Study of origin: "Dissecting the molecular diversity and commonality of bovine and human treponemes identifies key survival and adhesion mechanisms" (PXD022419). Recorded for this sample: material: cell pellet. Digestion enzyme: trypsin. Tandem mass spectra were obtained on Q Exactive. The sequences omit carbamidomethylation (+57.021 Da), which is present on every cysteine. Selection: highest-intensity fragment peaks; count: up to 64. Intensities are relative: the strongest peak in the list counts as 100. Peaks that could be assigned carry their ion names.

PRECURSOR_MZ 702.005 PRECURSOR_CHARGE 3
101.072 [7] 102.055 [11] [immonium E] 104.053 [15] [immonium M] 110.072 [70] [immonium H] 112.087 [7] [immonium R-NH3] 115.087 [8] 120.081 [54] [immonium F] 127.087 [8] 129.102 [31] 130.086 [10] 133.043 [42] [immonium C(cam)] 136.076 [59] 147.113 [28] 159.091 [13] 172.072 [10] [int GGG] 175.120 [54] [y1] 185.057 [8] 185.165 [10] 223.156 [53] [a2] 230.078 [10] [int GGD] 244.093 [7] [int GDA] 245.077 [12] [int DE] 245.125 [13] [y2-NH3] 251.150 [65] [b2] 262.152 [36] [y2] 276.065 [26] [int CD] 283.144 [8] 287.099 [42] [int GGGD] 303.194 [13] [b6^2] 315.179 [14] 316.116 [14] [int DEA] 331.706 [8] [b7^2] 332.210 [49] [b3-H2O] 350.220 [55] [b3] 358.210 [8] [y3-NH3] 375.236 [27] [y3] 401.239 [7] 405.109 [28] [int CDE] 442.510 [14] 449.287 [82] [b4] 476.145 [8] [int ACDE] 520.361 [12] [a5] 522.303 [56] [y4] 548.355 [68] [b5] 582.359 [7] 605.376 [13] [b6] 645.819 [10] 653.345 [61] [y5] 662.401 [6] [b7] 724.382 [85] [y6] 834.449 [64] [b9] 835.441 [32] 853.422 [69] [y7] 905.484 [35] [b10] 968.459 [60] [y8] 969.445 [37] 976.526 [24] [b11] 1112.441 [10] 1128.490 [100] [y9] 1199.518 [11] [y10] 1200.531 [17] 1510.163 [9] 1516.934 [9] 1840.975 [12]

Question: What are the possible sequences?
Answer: HIVVVGGGDAACDEAMFLSR (very strong, 99%)

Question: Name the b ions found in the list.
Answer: b2, b3, b4, b5, b6, b7, b9, b10 and b11.

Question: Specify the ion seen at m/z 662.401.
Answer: m/z 662.401 represents b7, namely the first 7 residues (HIVVVGG), charge 1+.